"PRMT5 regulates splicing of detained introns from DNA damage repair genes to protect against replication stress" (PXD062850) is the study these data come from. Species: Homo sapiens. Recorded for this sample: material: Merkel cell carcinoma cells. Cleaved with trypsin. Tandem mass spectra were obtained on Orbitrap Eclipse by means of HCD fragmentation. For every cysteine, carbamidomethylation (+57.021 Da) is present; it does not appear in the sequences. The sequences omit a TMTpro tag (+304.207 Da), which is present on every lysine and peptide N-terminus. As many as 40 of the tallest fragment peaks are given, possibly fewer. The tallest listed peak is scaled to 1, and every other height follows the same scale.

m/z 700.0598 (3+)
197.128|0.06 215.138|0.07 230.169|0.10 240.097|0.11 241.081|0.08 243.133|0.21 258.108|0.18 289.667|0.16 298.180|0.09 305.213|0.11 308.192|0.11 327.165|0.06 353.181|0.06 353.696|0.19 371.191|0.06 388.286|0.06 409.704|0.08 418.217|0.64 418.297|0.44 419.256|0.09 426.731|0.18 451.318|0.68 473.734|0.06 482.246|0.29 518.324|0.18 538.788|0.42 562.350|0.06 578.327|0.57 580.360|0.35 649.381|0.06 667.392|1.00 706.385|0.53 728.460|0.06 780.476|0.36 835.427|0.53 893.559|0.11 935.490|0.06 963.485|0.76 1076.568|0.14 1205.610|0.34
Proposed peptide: LCQEQLELLSEK
ID confidence: 99%
PTMs: only the fixed ones; Monoisotopic mass: 2097.1637 Da; Matched intensity: 70%; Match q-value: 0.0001; Taxon: Homo sapiens; Precursor neutral mass: 2097.158 Da; Stretches of unproven order: none
Assigned peaks:
mz,ion
215.14,int(LE-CO)
240.10,int(QE-H2O)
243.13,int(LE)
258.11,int(QE)
305.21,intact tag
353.18,int(EQL-H2O)
371.19,int(EQL)
418.30,b1
451.32,y1
562.35,y2-H2O
578.33,b2
580.36,y2
649.38,y3-H2O
667.39,y3
706.39,b3
780.48,y4
835.43,b4
893.56,y5
935.49,a5
963.49,b5
1076.57,b6
1205.61,b7